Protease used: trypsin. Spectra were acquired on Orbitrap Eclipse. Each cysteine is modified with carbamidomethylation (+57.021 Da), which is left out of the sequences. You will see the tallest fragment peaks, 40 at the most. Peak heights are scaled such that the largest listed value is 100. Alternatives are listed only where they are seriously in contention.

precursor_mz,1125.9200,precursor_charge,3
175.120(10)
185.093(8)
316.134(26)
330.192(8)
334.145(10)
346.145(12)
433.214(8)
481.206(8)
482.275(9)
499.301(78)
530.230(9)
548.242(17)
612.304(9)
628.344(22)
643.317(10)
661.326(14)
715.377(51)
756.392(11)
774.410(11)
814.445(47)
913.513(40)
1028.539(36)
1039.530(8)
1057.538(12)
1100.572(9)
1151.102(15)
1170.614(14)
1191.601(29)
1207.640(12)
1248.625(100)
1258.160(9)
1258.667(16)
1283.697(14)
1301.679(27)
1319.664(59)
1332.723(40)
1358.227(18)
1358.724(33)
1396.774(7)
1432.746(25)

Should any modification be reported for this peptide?
No, none to report.

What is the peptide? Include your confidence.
{"TTMVDILSTLTRPDAGSAIIAGYDVVSEPAGVR": 0.99}

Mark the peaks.
175.120 y1, 185.093 b2-18, 316.134 b3-18, 334.145 b3, 346.145 int MVD, 433.214 b4, 482.275 y5-17, 499.301 y5, 530.230 b5-18, 548.242 b5, 628.344 y6, 643.317 b6-18, 661.326 b6, 715.377 y7, 756.392 b7-18, 774.410 b7, 814.445 y8, 913.513 y9, 1028.539 y10, 1100.572 y22^2, 1151.102 y23^2, 1191.601 y11, 1207.640 y24^2, 1248.625 y12, 1258.160 y25^2, 1258.667 y25^2 13C, 1301.679 y26^2, 1319.664 y13, 1332.723 b12, 1358.227 y27^2, 1358.724 y27^2 13C, 1432.746 y14